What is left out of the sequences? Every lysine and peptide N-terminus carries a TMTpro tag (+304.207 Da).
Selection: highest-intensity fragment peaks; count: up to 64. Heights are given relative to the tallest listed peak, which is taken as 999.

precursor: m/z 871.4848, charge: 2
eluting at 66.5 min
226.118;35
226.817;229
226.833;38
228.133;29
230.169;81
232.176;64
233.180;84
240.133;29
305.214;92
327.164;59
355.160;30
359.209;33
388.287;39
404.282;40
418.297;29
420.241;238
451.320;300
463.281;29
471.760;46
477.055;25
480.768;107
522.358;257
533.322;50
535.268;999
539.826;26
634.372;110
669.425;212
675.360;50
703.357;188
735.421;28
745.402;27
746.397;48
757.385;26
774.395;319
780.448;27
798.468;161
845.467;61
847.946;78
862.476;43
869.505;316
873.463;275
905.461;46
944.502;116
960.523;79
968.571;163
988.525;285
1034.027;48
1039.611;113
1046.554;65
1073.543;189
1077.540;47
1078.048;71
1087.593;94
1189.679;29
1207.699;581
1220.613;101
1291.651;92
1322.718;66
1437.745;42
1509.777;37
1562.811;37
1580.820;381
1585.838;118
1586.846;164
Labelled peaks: {"y(1) +K": 451.320, "y(2) +A": 522.358, "y(3) +F": 669.425, "y(4) +E": 798.468, "y(5) +A": 869.505, "y(6) +V": 968.571, "y(7) +A": 1039.611, "y(9) +PA": 1207.699, "y(10) +D": 1322.718, "b(1) +D": 420.241, "b(2) +D": 535.268, "b(4) +PA": 703.357, "b(5) +A": 774.395, "b(6) +V": 873.463, "b(7) +A": 944.502, "b(8) +E": 1073.543, "b(9) +F": 1220.613, "b(10) +A": 1291.651, "y(9)-H2O": 1189.679, "a(4)": 675.360, "a(5)": 746.397, "a(6)": 845.467, "p-H2O++": 862.476, "internal PAA": 240.133, "internal DPAA": 355.160, "whole tag": 305.214}
Best match: DDPAAVAEFAK [99%]
Chemical formula: C66[13C]14H126N14[15N]4O24
Mass error: +0.4 ppm
Matched intensity: 64%
Backbone bonds with an ion: 9 of 10
From protein: Cytochrome c domain-containing protein (Bd0284, Q6MR17)
Species: Bdellovibrio bacteriovorus
Observed mass: 1740.955 Da

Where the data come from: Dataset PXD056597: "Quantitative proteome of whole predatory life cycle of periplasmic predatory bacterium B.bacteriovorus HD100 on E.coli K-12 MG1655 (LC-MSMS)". The sample material stems from Bdellovibrio bacteriovorus HD100. Recorded for this sample: strain: HD100 and K-12 MG1655; material: cell pellet; genotype: wild type; medium: Ca/HEPES buffer. Digestion: trypsin. Instrument = Orbitrap Fusion Lumos.